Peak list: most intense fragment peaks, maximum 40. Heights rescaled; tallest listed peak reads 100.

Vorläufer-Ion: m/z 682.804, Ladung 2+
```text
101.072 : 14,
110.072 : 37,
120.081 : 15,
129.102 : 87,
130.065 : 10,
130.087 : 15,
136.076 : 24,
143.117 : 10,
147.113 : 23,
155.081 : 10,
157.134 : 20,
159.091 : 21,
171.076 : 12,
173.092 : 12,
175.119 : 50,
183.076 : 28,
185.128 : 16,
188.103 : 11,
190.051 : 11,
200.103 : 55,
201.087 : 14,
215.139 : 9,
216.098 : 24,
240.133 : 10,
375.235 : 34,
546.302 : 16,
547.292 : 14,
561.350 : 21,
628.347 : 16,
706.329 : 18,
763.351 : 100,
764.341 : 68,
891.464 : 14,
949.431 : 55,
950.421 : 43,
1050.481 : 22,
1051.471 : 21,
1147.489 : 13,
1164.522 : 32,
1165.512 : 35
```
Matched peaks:
m/z 175.119: y1 +R
m/z 375.235: y3 +SL
m/z 546.302: y5 +GN
m/z 706.329: y6 +C(+57.02)
m/z 763.351: y7 +G
m/z 949.431: y8 +W
m/z 1050.481: y9 +T
m/z 1165.512: y10 +N(+0.98)
m/z 200.103: b2 +AQ
m/z 1147.489: y10-H2O
m/z 183.076: b2-NH3
m/z 101.072: imm Q
m/z 159.091: imm W
Candidate: AQN(+0.98)TWGC(+57.02)GNSLR (high) / AQ(+0.98)NTWGC(+57.02)GNSLR (very low)
The doubt is over which residue is modified.
Molecular formula: C55H85N19O20S | Calculated monoisotopic mass: 1363.5939 Da | Matched intensity: 43% | From protein: Prelamin-A/C (LMNA, P02545) | Protein positions: 516-527 | Protein's organism: Homo sapiens | Order taken from the database: A1-Q2, G8-N9, S10-L11

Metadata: Organism(s): Homo sapiens. The sample: material: liver tissue; method: LC-MS/MS, Q Exactive HF. The digestion used trypsin. Fragmentation = HCD.